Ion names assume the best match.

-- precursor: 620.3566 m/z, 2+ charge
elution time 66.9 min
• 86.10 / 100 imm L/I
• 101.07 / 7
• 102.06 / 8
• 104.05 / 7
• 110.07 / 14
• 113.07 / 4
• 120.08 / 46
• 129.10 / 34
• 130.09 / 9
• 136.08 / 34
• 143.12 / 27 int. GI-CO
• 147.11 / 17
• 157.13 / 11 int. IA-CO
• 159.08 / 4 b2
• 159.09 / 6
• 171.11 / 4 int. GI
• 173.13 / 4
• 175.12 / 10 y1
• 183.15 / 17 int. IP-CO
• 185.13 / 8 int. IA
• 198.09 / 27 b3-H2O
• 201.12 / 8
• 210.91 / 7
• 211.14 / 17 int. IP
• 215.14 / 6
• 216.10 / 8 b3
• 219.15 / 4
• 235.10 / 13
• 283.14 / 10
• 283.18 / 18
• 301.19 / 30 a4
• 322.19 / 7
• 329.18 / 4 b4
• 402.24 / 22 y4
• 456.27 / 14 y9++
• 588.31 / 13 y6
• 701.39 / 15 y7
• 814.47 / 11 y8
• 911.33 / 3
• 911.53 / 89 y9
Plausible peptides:
* GTGIPLIADGGLR - 99%
Mods: none
Calculated monoisotopic mass: 1238.6983 Da
Precursor mass error: +0.3 ppm
Backbone bonds with an ion: 8 of 12
Order not shown by the fragments: G1-T2, A8-D9, G10-L12

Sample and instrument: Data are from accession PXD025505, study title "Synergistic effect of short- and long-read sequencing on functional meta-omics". The sample: organism: human gut metagenome; material: feces; clinical group: healthy; extract: protein fraction from sequential DNA/RNA/protein extraction, in-gel tryptic digest. Digested with trypsin. For these measurements the instrument was Q Exactive HF.